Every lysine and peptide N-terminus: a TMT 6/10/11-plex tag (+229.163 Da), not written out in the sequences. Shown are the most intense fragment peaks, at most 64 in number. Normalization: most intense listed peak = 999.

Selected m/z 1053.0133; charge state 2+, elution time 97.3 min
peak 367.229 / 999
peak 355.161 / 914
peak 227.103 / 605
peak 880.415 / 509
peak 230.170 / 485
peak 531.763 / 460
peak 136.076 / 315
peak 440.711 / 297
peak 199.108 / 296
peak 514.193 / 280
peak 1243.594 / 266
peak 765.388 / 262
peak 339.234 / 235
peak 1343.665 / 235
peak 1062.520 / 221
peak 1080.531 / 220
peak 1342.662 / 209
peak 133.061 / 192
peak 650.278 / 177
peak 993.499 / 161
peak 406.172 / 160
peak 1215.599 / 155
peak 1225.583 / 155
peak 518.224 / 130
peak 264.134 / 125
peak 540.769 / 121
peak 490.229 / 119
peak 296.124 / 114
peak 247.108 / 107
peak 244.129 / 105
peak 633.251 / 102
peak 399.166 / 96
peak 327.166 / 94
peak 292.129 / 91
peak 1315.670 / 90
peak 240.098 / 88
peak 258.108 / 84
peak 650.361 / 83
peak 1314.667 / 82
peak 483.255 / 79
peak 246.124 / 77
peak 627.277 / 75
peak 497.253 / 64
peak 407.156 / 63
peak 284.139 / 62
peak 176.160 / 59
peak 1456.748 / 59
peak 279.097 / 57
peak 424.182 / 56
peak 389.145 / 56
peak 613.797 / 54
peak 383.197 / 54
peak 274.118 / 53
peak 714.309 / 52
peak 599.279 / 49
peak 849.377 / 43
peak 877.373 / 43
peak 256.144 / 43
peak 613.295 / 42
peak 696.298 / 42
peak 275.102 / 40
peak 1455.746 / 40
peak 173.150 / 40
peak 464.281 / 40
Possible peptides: {"HPWDDISYVIPEQYN": 0.99}
Theoretical neutral mass: 2104.0105 Da
Explained intensity: 87%
Bonds covered: 13 of 14
Measured neutral mass: 2104.012 Da
Peaks accounted for:
peak 367.229 / 999 b1+
peak 355.161 / 914 int PEQ
peak 227.103 / 605 int PE
peak 880.415 / 509 b5+
peak 230.170 / 485 cleaved tag
peak 531.763 / 460 b7-H2O++
peak 136.076 / 315 imm. Y
peak 440.711 / 297 unknown
peak 199.108 / 296 int PE-CO
peak 514.193 / 280 int PWDD
peak 1243.594 / 266 b8+
peak 765.388 / 262 b4+
peak 339.234 / 235 a1+
peak 1343.665 / 235 b9+ isotope
peak 1062.520 / 221 b7-H2O+
peak 1080.531 / 220 b7+
peak 1342.662 / 209 b9+
peak 133.061 / 192 y1+
peak 650.278 / 177 y5+
peak 993.499 / 161 b6+
peak 406.172 / 160 y3-H2O+
peak 1215.599 / 155 a8+
peak 1225.583 / 155 b8-H2O+
peak 518.224 / 130 int PEQY
peak 264.134 / 125 int QY-CO
peak 540.769 / 121 b7++
peak 490.229 / 119 unknown
peak 296.124 / 114 y2+
peak 247.108 / 107 unknown
peak 244.129 / 105 unknown
peak 633.251 / 102 y5-NH3+
peak 399.166 / 96 int PWD
peak 327.166 / 94 unknown
peak 292.129 / 91 int QY
peak 1315.670 / 90 a9+ isotope
peak 240.098 / 88 int EQ-H2O
peak 258.108 / 84 int EQ
peak 650.361 / 83 b3+
peak 1314.667 / 82 a9+
peak 483.255 / 79 unknown
peak 246.124 / 77 unknown
peak 627.277 / 75 int PWDDI
peak 497.253 / 64 unknown
peak 407.156 / 63 y3-NH3+
peak 284.139 / 62 int PW
peak 176.160 / 59 unknown
peak 1456.748 / 59 b10+ isotope
peak 279.097 / 57 y2-NH3+
peak 424.182 / 56 y3+
peak 389.145 / 56 unknown
peak 613.797 / 54 b8-H2O++ isotope
peak 383.197 / 54 unknown
peak 274.118 / 53 unknown
peak 714.309 / 52 int PWDDIS
peak 599.279 / 49 unknown
peak 849.377 / 43 unknown
peak 877.373 / 43 unknown
peak 256.144 / 43 int PW-CO
peak 613.295 / 42 b8-H2O++
peak 696.298 / 42 unknown
peak 275.102 / 40 unknown
peak 1455.746 / 40 b10+
peak 173.150 / 40 unknown
peak 464.281 / 40 b2+

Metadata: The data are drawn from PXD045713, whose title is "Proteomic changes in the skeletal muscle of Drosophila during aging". This sample is of Drosophila melanogaster origin. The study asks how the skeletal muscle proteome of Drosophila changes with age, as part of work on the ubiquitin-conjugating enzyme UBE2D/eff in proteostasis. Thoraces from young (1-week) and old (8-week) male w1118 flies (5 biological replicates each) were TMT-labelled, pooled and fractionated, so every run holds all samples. Digested with trypsin. Recorded with HCD fragmentation (instrument: Orbitrap Fusion).